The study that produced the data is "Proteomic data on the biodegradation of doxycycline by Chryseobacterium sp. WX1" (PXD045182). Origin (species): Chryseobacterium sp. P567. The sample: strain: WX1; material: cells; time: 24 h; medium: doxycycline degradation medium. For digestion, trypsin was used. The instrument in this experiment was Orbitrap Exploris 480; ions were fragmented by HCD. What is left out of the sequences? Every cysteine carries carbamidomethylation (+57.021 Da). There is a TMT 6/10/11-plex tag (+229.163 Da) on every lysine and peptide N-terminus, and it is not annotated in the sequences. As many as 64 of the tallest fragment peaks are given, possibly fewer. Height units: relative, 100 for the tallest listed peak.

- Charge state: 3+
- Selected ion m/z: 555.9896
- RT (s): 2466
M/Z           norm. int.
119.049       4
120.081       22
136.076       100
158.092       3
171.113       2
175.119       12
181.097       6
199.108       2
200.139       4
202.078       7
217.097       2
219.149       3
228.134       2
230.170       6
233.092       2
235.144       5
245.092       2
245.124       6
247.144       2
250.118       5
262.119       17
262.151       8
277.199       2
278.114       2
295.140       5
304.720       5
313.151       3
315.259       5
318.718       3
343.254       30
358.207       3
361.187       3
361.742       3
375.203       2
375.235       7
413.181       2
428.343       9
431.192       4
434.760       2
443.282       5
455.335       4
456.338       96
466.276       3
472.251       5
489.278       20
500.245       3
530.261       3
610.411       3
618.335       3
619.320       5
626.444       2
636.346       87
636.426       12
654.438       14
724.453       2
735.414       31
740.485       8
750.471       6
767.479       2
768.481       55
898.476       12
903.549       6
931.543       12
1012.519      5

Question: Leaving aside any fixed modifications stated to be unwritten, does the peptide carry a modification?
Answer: No, there is none to report.

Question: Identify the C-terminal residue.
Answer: Arginine, R.

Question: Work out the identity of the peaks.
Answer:
175.12 → y1
262.15 → y2
375.24 → y3
489.28 → y4
636.35 → y5
735.41 → y6
898.48 → y7
1012.52 → y8
343.25 → b1
456.34 → b2
654.44 → b4
768.48 → b5
931.54 → b6
158.09 → y1-NH3
245.12 → y2-NH3
358.21 → y3-NH3
472.25 → y4-NH3
618.34 → y5-H2O
619.32 → y5-NH3
636.43 → b4-H2O
750.47 → b5-H2O
315.26 → a1
428.34 → a2
626.44 → a4
740.49 → a5
903.55 → a6
171.11 → PT-CO internal
181.10 → PT-H2O internal
199.11 → PT internal
200.14 → NI-CO internal
219.15 → VF-CO internal
228.13 → NI internal
247.14 → VF internal
250.12 → NY-CO internal
262.12 → FN internal
278.11 → NY internal
295.14 → PTN-H2O internal
313.15 → PTN internal
361.19 → VFN internal
375.20 → FNI internal
120.08 → F immonium
136.08 → Y immonium
230.17 → intact tag

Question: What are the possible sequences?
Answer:
- LIPTNYVFNISR (firm, 99%)

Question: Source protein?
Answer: Uncharacterized protein (EU348_05625, A0A411DK28, Chryseobacterium indologenes), residues 38 to 49.

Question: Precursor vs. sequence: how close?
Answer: Using the theoretical m/z of 555.9890, one obtains an error of +1.0 ppm.

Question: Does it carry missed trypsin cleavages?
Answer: It has none.

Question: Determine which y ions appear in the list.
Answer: y1, y2, y3, y4, y5, y6, y7 and y8.